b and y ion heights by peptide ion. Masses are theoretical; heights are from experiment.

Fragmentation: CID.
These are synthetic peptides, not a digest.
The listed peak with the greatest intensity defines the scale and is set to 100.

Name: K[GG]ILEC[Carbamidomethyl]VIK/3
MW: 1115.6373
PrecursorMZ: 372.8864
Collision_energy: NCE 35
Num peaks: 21
147.113 19 y1
178.618 4 b2 2+
180.136 1 y3 2+
235.160 26 b3 2+
260.197 28 y2
299.682 16 b4 2+
324.673 20 y5 2+
356.229 100 b2
359.265 27 y3
379.697 3 b5 2+
381.215 69 y6 2+
429.231 18 b6 2+
437.757 3 y7 2+
469.313 15 b3
485.773 21 b7 2+
519.296 45 y4
598.356 6 b4
648.339 70 y5
758.387 2 b5
761.423 19 y6
857.455 5 b6

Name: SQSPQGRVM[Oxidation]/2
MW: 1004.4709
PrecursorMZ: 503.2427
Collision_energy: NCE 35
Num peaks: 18
166.053 21 y1
216.098 64 b2
265.122 12 y2
303.130 42 b3
303.655 3 y5 2+
352.181 36 y6 2+
395.697 59 y7 2+
400.183 1 b4
421.223 12 y3
459.727 10 y8 2+
478.244 25 y4
528.241 7 b5
585.263 4 b6
606.303 3 y5
703.356 100 y6
741.364 12 b7
790.388 97 y7
840.432 45 b8

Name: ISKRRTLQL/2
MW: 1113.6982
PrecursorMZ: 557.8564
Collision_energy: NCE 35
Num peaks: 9
243.163 2 b4 2+
371.738 2 b6 2+
428.280 3 b7 2+
457.798 4 y7 2+
485.319 2 b4
492.309 12 b8 2+
501.314 100 y8 2+
630.393 3 y5
641.421 1 b5

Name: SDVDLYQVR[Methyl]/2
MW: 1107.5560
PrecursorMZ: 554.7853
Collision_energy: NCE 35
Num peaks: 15
189.135 9 y1
203.066 5 b2
288.203 18 y2
302.135 12 b3
416.262 39 y3
417.162 19 b4
453.756 31 y7 2+
530.246 54 b5
579.325 100 y4
692.409 25 y5
693.309 27 b6
807.436 56 y6
821.368 13 b7
906.504 15 y7
920.436 18 b8

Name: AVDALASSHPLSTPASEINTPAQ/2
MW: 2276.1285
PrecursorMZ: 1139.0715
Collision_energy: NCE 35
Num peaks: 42
416.214 9 y4
470.261 3 b5
530.257 6 y5
541.298 4 b6
625.822 3 b13 2+
628.330 2 b7
643.341 6 y6
709.867 2 b15 2+
715.362 2 b8
772.384 3 y7
817.905 3 b17 2+
825.410 4 y16 2+
852.421 17 b9
859.416 5 y8
874.447 5 b18 2+
904.445 1 y18 2+
930.453 2 y9
931.468 7 b19 2+
949.474 2 b10
960.987 1 y19 2+
981.992 100 b20 2+
996.505 3 y20 2+
1027.505 59 y10
1030.518 7 b21 2+
1062.558 27 b11
1066.037 33 b22 2+
1103.553 4 y22 2+
1128.553 5 y11
1149.590 12 b12
1215.585 10 y12
1250.638 68 b13
1418.727 27 b15
1425.722 12 y14
1505.759 11 b16
1562.781 4 y15
1634.802 29 b17
1649.813 3 y16
1736.845 8 y17
1747.886 61 b18
1807.882 3 y18
1861.929 27 b19
1962.977 96 b20

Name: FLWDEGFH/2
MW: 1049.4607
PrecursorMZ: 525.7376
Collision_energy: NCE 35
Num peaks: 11
261.160 29 b2
360.167 4 y3
395.661 8 y6 2+
447.239 7 b3
452.203 1 y7 2+
489.209 7 y4
562.266 4 b4
604.236 17 y5
691.309 3 b5
790.315 100 y6
903.400 2 y7

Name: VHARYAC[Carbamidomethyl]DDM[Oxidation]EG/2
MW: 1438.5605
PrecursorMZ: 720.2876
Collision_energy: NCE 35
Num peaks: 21
237.135 4 b2
308.172 3 b3
352.117 10 y3
464.273 10 b4
467.144 10 y4
544.733 12 b9 2+
582.171 9 y5
618.250 80 b10 2+
627.336 18 b5
670.753 63 y11 2+
682.772 100 b11 2+
698.373 81 b6
742.202 5 y6
813.239 9 y7
858.404 7 b7
973.431 30 b8
976.302 7 y8
1088.458 22 b9
1132.403 3 y9
1203.441 40 y10
1235.493 2 b10

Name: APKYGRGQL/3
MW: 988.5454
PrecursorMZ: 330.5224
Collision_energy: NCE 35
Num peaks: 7
132.102 12 y1
169.097 3 b2
337.193 4 b6 2+
365.703 4 b7 2+
411.235 23 y7 2+
429.733 85 b8 2+
460.255 100 b4

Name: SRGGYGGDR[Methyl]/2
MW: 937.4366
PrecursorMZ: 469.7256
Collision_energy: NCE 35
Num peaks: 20
189.135 54 y1
244.140 11 b2
261.127 11 b5 2+
301.162 4 b3
304.162 2 y2
318.148 2 b7 2+
319.648 1 y6 2+
348.159 1 y7 2+
358.183 2 b4
361.183 2 y3
375.662 12 b8 2+
418.204 27 y4
426.210 7 y8 2+
521.247 5 b5
578.268 4 b6
581.268 6 y5
635.290 6 b7
638.289 10 y6
695.311 60 y7
750.317 100 b8

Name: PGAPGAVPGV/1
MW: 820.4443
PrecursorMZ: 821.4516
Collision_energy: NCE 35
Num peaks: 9
272.160 2 y3
323.171 1 b4
380.193 3 b5
451.230 18 b6
550.298 100 b7
596.340 21 y7
647.351 2 b8
667.377 2 y8
704.373 2 b9

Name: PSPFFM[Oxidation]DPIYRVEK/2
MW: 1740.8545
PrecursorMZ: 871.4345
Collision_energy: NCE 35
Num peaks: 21
429.213 2 b4
531.325 7 y4
576.282 3 b5
657.332 3 y10 2+
684.326 3 b11 2+
694.388 5 y5
723.317 3 b6
730.866 3 y11 2+
733.860 7 b12 2+
779.392 100 y12 2+
798.382 21 b13 2+
807.472 18 y6
822.908 7 y13 2+
838.344 44 b7
904.525 77 y7
1019.552 7 y8
1048.481 2 b9
1166.587 5 y9
1211.544 2 b10
1313.656 5 y10
1466.714 2 b12